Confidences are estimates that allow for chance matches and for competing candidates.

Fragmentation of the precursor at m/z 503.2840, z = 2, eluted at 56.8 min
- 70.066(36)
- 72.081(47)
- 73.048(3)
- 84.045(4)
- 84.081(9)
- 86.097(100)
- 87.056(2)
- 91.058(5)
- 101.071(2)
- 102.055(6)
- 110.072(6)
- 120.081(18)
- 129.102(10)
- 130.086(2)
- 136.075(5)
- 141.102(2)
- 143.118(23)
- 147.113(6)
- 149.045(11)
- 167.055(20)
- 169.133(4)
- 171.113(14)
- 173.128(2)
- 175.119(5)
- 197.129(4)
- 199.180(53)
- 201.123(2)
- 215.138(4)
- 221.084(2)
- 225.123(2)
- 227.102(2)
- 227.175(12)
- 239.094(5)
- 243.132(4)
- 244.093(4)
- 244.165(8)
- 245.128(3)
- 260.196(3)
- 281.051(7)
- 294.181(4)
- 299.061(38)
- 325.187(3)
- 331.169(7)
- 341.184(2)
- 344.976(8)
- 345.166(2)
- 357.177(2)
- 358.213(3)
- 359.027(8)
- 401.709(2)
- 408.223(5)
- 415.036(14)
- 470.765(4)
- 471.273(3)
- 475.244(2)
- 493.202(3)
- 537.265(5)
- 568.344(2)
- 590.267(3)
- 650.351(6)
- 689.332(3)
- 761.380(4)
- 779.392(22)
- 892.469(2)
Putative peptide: LIEIENFK (confident)
PTMs: none
Molecular formula: C47H76N10O14
Mass error: -0.8 ppm
Bonds covered: 7 of 7
From protein: Structural maintenance of chromosomes protein 1A (SMC1A, Q14683)
Protein's organism: Homo sapiens
Labelled peaks:
m/z 84.045: immonium E-H2O
m/z 84.081: immonium K-NH3
m/z 86.097: immonium L/I
m/z 87.056: immonium N
m/z 102.055: immonium E
m/z 120.081: immonium F
m/z 129.102: y1-H2O
m/z 130.086: y1-NH3
m/z 147.113: y1
m/z 199.180: a2
m/z 227.175: b2
m/z 294.181: y2
m/z 357.177: int(IEN)
m/z 408.223: y3
m/z 537.265: y4
m/z 650.351: y5
m/z 761.380: y6-H2O
m/z 779.392: y6
m/z 892.469: y7

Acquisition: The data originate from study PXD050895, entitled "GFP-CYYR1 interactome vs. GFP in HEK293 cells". Sampled organism(s): Homo sapiens. Sample conditions: strain: HEK293; material: cell lysate; extract: GFP-Trap affinity pull-down. enzyme=trypsin. The instrument in this experiment was Q Exactive HF-X; ions were fragmented by HCD.